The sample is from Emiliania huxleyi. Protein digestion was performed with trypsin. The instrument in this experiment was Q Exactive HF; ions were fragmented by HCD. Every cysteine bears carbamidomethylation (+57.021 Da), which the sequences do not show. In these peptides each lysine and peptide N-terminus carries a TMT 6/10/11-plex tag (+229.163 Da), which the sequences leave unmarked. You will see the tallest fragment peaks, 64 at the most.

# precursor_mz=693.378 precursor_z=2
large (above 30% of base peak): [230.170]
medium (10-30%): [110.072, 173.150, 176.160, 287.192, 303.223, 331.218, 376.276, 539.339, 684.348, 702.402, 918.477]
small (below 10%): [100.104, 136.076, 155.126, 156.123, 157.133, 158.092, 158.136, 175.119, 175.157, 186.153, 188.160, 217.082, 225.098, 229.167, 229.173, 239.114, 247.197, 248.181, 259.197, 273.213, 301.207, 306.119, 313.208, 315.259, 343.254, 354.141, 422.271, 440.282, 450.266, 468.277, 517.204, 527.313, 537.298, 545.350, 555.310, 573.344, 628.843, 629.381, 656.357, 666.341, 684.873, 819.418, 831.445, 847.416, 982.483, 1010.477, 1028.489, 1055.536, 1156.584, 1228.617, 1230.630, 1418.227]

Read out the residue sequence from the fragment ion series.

The precursor is at m/z 693.378, its charge is 2+, and its neutral mass is 1384.741 Da.

y series, reading in from the C-terminus, initial value water plus a proton (19.018):
y1 376.276: +357.258 = K(+229.16)
y2 539.339: +163.063 = Y
y3 702.402: +163.063 = Y
y4 831.445: +129.043 = E
y5 918.477: +87.032 = S
y6 1055.536: +137.059 = H
Gap between the last y ion and the whole peptide (MH+): 330.21 = T with the terminal +229.16

b ladder from the N-terminus, baseline proton = 1.007:
b1 331.218: +330.211 = T with the terminal +229.16
b2 468.277: +137.059 = H
b3 555.310: +87.033 = S
b4 684.348: +129.038 = E
b5 847.416: +163.068 = Y
b6 1010.477: +163.061 = Y
The gap from the last b ion to the whole peptide (MH+, less water) is 357.26, which corresponds to K(+229.16)

The spectrum is assigned to THSEYYK, calculated mass 1384.739 Da.

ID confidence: 99%
Ion assignments:
110.072: immonium H
136.076: immonium Y
217.082: SE internal
225.098: HS internal
230.170: whole tag
303.223: a1
331.218: b1
354.141: HSE internal
376.276: y1
440.282: a2
450.266: b2-H2O
468.277: b2
517.204: HSEY internal
527.313: a3
537.298: b3-H2O
539.339: y2
555.310: b3
656.357: a4
666.341: b4-H2O
684.348: b4
702.402: y3
819.418: a5
831.445: y4
847.416: b5
918.477: y5
982.483: a6
1010.477: b6
1055.536: y6